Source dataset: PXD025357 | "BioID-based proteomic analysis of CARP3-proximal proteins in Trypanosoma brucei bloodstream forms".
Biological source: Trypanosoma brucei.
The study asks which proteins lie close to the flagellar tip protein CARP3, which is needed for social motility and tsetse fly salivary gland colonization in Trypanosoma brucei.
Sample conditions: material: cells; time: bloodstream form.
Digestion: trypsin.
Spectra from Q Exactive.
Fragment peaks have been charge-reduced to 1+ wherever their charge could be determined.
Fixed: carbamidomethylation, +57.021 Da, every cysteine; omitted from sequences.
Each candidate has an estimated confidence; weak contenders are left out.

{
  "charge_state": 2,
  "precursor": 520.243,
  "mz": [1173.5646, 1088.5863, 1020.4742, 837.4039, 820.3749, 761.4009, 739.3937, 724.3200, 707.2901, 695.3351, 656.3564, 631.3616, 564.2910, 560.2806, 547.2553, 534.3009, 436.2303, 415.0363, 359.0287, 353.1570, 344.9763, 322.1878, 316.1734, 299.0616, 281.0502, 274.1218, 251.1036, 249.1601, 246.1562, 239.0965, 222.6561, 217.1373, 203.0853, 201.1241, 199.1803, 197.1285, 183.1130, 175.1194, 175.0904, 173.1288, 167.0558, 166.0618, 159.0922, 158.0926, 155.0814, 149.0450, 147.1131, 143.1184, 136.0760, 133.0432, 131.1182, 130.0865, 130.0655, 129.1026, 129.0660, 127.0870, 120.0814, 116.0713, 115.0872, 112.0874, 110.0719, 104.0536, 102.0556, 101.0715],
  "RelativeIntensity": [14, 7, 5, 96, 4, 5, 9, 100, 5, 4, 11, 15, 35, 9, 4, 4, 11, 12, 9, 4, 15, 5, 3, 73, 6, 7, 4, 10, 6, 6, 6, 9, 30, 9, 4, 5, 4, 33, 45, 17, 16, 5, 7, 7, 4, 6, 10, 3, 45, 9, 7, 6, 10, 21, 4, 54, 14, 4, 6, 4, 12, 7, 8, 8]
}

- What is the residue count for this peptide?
  Length: 8 residues.

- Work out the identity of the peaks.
  y1 +R (175.12) | y2 +F (322.19) | y3 +N (436.23) | y4 +Q (564.29) | y5 +C (724.32) | y6 +L (837.40) | b2 +AM (203.09) | b3 +L (316.17) | y1-NH3 (158.09) | y5-NH3 (707.29) | y6-NH3 (820.37) | a2 (175.09) | int. LC (274.12) | imm. Q (101.07) | imm. M (104.05) | imm. R-NH3 (112.09) | imm. F (120.08) | imm. C(cam) (133.04)

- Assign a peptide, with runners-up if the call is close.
  * AMLCQNFR | 0.99

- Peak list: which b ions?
  b2 and b3.